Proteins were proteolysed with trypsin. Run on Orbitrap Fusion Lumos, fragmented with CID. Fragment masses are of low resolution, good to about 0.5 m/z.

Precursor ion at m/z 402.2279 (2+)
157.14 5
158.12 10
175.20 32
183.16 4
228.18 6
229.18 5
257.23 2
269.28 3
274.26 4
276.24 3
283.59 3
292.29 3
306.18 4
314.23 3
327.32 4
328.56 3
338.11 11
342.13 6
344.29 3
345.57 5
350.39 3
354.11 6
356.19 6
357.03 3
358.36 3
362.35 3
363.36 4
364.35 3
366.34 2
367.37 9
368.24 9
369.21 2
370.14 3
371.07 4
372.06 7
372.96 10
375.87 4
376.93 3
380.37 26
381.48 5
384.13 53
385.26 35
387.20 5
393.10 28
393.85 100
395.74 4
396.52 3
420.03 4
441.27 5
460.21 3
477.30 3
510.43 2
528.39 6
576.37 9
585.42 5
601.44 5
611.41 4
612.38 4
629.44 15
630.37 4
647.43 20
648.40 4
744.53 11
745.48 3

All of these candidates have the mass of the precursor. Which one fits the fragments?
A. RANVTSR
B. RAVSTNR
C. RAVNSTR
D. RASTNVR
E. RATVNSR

C fits best.

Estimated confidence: almost certain
Matched peaks:
157.14  y1-H2O+
158.12  y1-NH3+
175.20  y1+
228.18  b2+
276.24  y2+
327.32  b3+
363.36  y3+
393.10  parent-H2O++
441.27  b4+
477.30  y4+
510.43  b5-H2O+
528.39  b5+
576.37  y5+
611.41  b6-H2O+
612.38  b6-NH3+
629.44  b6+
647.43  y6+
648.40  y6+ iso1